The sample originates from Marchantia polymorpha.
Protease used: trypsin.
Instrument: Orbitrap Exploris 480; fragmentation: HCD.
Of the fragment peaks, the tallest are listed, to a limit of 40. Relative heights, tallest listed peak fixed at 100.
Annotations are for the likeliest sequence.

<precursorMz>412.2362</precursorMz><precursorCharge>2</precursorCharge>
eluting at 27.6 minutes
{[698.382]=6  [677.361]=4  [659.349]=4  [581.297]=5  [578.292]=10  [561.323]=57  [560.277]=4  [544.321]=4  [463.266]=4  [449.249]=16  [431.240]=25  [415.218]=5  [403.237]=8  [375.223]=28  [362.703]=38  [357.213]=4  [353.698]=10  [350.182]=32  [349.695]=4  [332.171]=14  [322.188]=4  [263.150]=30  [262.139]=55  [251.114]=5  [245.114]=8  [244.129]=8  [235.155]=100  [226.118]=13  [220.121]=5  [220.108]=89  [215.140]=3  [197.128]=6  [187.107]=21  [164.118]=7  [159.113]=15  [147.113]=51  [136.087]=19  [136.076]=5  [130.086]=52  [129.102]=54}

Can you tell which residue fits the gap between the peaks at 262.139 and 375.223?
The two peaks differ by 113.084; this matches leucine or isoleucine (L/I), residue mass 113.084.

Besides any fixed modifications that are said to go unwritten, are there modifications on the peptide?
Yes, record an acetaldehyde adduct on the N-terminus.

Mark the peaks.
ion	m/z
y1-H2O	129.10
y1-NH3	130.09
y1	147.11
internal SV-CO	159.11
internal SV	187.11
a2	235.16
y2-H2O	244.13
y2-NH3	245.11
y2	262.14
b2	263.15
a3	322.19
b3-H2O	332.17
y6++	349.70
b3	350.18
y3-H2O	357.21
y3	375.22
internal SVID	415.22
b4-H2O	431.24
b4	449.25
b5-H2O	544.32
y5	561.32
b6-H2O	659.35
b6	677.36
y6	698.38

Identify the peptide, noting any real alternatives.
(+26.02)-VHSVIDK (90%)

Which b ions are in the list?
b2, b3, b4 and b6.

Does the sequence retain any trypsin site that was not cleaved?
None.